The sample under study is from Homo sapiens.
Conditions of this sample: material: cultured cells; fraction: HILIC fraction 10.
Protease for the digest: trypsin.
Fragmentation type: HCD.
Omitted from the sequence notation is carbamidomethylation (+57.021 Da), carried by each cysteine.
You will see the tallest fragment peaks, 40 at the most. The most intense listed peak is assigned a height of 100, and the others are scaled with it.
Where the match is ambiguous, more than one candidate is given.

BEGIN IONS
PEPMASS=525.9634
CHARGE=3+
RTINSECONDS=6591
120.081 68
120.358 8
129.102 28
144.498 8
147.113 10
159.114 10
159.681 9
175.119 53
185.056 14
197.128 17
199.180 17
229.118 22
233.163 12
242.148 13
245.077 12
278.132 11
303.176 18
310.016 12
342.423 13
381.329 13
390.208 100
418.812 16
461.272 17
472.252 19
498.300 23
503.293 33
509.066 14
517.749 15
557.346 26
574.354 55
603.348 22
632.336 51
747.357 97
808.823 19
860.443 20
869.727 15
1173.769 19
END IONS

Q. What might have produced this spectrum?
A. IQTFLLLDEISQR (prob. 0.99)

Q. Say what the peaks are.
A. 390.208 [y3], 747.357 [y6], 120.081 [immonium F], 175.119 [y1], 632.336 [y5], 503.293 [y4], 603.348 [b5], 229.118 [internal LD], 860.443 [y7], 472.252 [b4-18], 303.176 [y2], 242.148 [b2], 245.077 [internal DE]